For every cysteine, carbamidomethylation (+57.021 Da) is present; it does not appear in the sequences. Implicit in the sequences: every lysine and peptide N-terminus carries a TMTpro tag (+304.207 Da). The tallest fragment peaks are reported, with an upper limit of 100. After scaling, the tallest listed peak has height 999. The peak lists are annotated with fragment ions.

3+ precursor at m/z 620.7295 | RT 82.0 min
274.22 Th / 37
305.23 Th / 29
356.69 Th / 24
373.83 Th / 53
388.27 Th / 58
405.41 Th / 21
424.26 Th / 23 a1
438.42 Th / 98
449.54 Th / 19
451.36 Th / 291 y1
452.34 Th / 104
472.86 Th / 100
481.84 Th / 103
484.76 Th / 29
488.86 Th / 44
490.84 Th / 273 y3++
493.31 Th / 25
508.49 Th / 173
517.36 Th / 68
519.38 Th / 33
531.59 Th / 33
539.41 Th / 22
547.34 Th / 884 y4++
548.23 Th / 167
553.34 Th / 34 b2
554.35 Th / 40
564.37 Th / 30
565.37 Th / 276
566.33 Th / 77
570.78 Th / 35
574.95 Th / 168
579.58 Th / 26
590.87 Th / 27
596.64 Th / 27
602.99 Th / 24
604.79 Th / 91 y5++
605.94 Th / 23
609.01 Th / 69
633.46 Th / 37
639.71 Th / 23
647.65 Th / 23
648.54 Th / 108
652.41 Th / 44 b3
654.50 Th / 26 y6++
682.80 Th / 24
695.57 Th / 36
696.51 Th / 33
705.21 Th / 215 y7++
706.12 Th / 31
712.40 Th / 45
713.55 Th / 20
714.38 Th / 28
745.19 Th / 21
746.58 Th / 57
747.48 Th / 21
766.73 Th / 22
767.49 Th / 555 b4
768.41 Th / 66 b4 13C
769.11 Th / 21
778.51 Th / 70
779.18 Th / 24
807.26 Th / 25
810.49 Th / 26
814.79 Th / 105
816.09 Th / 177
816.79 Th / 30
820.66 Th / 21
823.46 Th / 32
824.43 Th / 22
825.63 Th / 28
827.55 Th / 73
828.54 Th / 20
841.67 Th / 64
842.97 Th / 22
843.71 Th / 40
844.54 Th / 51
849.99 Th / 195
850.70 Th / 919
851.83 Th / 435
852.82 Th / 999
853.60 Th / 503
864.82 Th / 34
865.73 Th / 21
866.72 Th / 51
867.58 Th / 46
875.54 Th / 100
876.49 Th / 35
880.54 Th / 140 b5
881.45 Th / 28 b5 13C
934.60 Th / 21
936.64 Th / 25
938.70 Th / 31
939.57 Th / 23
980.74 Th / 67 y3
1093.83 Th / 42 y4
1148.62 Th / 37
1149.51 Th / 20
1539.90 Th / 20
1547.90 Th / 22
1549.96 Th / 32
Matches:
  FTVDLPKK	0.99
Molecular formula: C69[13C]21H149N13[15N]6O21
Calculated mass: 1859.1702 Da
Precursor error: -1.9 ppm
Explained intensity: 28%
Bond coverage: 6 of 7
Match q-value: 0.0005
From protein: Eukaryotic peptide chain release factor subunit 1 (ETF1, P62495)
Order taken from the database: P6-K7

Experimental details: Taxonomy: Homo sapiens. Recorded for this sample: strain: HEK293T; material: cell lysate, soluble fraction after heating; treatment: thermal gradient 42-62 °C (PISA); fraction: 3. Proteins were subjected to digestion with trypsin. The instrument in this experiment was Orbitrap Eclipse; ions were fragmented by CID. MS2 resolution: low (0.5 m/z tolerance).